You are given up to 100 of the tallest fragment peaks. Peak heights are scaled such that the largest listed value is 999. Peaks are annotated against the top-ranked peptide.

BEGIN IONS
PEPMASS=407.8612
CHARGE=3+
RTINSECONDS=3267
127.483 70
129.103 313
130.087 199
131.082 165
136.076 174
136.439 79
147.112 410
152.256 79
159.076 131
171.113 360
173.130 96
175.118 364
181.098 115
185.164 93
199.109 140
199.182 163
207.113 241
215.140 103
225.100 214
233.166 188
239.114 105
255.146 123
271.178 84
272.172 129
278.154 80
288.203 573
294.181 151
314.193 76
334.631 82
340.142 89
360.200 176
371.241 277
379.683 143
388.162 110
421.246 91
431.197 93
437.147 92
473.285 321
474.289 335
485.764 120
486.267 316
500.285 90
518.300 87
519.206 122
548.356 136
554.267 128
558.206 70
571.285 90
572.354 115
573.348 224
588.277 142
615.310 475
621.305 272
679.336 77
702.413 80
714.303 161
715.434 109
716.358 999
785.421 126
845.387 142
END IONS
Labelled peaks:
- 175.118: y1 +R
- 288.203: y2 +L
- 621.305: y5 +SMD
- 379.683: y6^2+ +H
- 845.387: y7 +S
- 159.076: b2 +AS
- 271.178: y2-NH3
- 131.082: a2
Assignment: ASAFSHSMDLR
Match confidence: near certain, 99%
Matched intensity: 17%; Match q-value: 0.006; Neutral mass: 1220.562 Da
Probable second peptide in the scan: HSYMQVINAR [z=3] - b2 225.100, y3 360.200, b3 388.162, y4 473.285, y5 572.354

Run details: The sample was taken from Mus musculus. The proteins underwent trypsin digestion. The instrument in this experiment was Orbitrap Exploris 480; ions were fragmented by HCD.